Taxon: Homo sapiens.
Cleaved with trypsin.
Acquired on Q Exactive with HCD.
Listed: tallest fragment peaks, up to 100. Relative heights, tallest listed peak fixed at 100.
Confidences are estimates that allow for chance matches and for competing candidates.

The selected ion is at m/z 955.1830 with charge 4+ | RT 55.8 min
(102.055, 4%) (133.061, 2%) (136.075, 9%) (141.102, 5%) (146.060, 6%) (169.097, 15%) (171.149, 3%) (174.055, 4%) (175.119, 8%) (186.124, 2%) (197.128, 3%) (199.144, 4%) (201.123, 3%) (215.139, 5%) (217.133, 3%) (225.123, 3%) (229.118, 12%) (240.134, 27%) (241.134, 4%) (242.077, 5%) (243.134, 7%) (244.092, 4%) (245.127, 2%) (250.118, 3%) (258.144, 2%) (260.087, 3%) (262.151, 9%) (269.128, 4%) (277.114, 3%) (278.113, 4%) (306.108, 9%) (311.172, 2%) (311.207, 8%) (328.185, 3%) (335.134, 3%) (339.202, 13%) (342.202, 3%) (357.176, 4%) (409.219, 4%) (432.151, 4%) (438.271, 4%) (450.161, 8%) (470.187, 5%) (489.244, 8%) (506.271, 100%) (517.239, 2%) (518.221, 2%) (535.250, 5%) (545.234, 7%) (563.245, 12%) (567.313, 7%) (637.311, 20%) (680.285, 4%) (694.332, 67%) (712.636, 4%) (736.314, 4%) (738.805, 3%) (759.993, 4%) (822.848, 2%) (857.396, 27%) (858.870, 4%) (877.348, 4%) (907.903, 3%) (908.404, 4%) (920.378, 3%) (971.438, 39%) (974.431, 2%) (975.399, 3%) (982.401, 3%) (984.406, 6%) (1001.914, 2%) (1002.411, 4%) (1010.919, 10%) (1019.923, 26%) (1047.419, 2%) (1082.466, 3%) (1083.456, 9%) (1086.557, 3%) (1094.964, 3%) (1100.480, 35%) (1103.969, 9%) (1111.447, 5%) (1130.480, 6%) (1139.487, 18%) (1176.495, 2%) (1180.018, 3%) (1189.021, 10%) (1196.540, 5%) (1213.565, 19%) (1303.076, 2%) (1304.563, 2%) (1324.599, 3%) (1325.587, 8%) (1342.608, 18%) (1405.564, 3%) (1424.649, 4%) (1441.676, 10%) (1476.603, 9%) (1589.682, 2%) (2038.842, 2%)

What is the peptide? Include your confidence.
GSDW(+3.99)LGDQDAIHYM(+15.99)TEQAPAAVVELENYGMPFSR, highly likely

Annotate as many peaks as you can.
102.055 immonium E, 136.075 immonium Y, 141.102 int(AP-CO), 169.097 int(AP), 171.149 int(VV-CO), 175.119 y1, 199.144 int(VV), 201.123 int(VE-CO), 215.139 int(EL-CO), 225.123 int(EL-H2O), 229.118 int(VE), 240.134 int(APA), 241.134 int(APA) 13C, 242.077 b3-H2O, 243.134 int(EL), 244.092 int(DQ), 245.127 y2-NH3, 250.118 int(NY-CO), 260.087 b3, 262.151 y2, 278.113 int(NY), 306.108 int(DW(+3.99)), 311.172 int(APAA), 328.185 int(VVE), 335.134 int(NYG), 339.202 int(PAAV), 342.202 int(VEL), 357.176 int(LEN), 409.219 y3, 432.151 b4-H2O, 438.271 int(PAAVV), 450.161 b4, 489.244 y4-NH3, 506.271 y4, 535.250 a5, 545.234 b5-H2O, 563.245 b5, 567.313 int(PAAVVE), 637.311 y5, 694.332 y6, 857.396 y7, 920.378 b16^2+, 971.438 y8, 975.399 b17-H2O^2+, 984.406 b17^2+, 1010.919 b18-H2O^2+, 1019.923 b18^2+, 1082.466 y9-H2O, 1083.456 y9-NH3, 1094.964 b20-H2O^2+, 1100.480 y9, 1103.969 b20^2+, 1130.480 b21-H2O^2+, 1139.487 b21^2+, 1180.018 b22-H2O^2+, 1189.021 b22^2+, 1196.540 y10-NH3, 1213.565 y10, 1303.076 b24^2+, 1324.599 y11-H2O, 1325.587 y11-NH3, 1342.608 y11, 1424.649 y12-NH3, 1441.676 y12, 2038.842 b18

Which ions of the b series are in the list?
b3, b4, b5, b16, b17, b18, b20, b21, b22 and b24.

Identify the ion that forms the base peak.
m/z 506.271 corresponds to y4, i.e. the last 4 residues (PFSR), charge 1+.